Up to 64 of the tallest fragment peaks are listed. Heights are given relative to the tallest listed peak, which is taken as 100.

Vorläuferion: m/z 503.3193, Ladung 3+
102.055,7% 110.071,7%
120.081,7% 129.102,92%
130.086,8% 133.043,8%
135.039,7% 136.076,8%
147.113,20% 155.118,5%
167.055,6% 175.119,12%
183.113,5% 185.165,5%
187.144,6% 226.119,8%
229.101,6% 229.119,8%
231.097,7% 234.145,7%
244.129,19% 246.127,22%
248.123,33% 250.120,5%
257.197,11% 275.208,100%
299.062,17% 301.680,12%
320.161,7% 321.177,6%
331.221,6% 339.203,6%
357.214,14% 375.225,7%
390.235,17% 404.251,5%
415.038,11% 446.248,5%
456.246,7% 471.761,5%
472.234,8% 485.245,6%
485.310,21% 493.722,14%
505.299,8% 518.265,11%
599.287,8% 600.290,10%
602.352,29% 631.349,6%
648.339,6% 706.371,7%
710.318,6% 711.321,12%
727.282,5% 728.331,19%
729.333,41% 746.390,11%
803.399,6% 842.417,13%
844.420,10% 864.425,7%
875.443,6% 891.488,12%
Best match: no peptide assigned

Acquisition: The analysed material came from Borreliella burgdorferi. Sample conditions: run type: fraction series; strain: B31-5A4; extract: total proteome, high pH reversed-phase fractionation; fraction: fraction 7.